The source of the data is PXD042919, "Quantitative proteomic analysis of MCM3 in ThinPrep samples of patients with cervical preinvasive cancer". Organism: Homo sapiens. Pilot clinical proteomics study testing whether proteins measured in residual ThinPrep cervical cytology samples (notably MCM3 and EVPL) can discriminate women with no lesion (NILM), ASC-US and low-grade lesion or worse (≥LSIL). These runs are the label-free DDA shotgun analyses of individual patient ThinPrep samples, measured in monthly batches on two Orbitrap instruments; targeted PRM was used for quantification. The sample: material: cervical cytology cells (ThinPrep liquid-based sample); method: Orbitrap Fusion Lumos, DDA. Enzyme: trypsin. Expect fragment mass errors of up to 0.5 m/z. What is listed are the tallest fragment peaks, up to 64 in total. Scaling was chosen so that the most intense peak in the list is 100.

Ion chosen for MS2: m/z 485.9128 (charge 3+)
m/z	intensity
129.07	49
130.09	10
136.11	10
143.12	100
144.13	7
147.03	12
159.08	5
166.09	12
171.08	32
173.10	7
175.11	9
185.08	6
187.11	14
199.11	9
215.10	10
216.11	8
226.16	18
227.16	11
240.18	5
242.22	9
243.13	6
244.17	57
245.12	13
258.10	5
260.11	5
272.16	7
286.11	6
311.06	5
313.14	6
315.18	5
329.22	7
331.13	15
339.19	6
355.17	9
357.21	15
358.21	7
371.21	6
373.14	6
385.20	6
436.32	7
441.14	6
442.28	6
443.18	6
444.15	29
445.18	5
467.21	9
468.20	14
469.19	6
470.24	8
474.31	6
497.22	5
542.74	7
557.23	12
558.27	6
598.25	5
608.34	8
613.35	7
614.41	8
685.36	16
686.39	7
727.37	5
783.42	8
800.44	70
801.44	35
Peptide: QDMTPGGGPGARRR
Confidence: almost certain, 99%
Mods: none
Molecular formula: C57H98N24O19S
Monoisotopic mass: 1454.7161 Da
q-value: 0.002
Protein: Low-density lipoprotein receptor-related protein 10 (LRP10, Q7Z4F1)
Species: Homo sapiens
Residues the ladder does not order: Q1-D2, M3-P5, G8-R12
Identified fragments:
129.07	49	none
130.09	10	none
136.11	10	none
143.12	100	none
144.13	7	none
147.03	12	none
159.08	5	none
166.09	12	y2++
171.08	32	none
173.10	7	none
175.11	9	y1
185.08	6	none
187.11	14	none
199.11	9	none
215.10	10	none
216.11	8	none
226.16	18	b2-H2O
227.16	11	none
240.18	5	none
242.22	9	none
243.13	6	none
244.17	57	b2
245.12	13	none
258.10	5	none
260.11	5	none
272.16	7	none
286.11	6	none
311.06	5	none
313.14	6	none
315.18	5	none
329.22	7	none
331.13	15	y2
339.19	6	none
355.17	9	none
357.21	15	b3-H2O or y6++
358.21	7	none
371.21	6	none
373.14	6	none
385.20	6	y7++
436.32	7	none
441.14	6	none
442.28	6	y9++
443.18	6	none
444.15	29	none
445.18	5	none
467.21	9	none
468.20	14	none
469.19	6	none
470.24	8	y3-NH3
474.31	6	none
497.22	5	none
542.74	7	none
557.23	12	none
558.27	6	none
598.25	5	none
608.34	8	none
613.35	7	none
614.41	8	none
685.36	16	none
686.39	7	none
727.37	5	none
783.42	8	none
800.44	70	none
801.44	35	none